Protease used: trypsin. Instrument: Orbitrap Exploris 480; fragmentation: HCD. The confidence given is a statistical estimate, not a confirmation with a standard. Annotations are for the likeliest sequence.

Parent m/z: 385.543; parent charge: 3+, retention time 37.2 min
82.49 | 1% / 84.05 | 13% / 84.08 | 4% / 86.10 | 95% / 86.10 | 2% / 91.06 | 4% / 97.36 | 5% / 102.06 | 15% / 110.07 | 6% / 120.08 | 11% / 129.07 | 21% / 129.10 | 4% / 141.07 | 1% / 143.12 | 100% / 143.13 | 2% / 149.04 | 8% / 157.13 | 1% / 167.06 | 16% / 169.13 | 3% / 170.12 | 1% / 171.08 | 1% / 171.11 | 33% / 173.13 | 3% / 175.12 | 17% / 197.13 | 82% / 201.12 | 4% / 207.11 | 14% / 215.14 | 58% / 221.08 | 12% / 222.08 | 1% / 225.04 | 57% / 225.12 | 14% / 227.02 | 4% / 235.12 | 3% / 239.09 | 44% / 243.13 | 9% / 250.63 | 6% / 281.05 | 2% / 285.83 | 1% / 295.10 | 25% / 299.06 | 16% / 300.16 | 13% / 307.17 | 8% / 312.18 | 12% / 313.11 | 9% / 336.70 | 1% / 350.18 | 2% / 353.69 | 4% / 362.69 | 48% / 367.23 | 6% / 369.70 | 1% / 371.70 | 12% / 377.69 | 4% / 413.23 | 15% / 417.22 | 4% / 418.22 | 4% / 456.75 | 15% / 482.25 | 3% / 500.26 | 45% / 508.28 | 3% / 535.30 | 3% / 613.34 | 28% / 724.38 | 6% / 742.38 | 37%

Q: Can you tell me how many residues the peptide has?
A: Residues: 10.

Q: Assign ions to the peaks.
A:
84.05  imm. E-H2O
86.10  imm. L/I
102.06  a1
110.07  imm. H
143.12  IG-CO internal
171.11  IG internal
173.13  LS-CO internal
175.12  y1
201.12  LS internal
215.14  a2
225.12  b2-H2O
243.13  b2
250.63  y4++
285.83  y7+++
300.16  b3
307.17  y5++
312.18  y2
362.69  y6-H2O++
371.70  y6++
413.23  y3
456.75  y8++
482.25  y4-H2O
500.26  y4
613.34  y5

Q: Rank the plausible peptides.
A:
* EIGIELSTHR (prob. 0.99)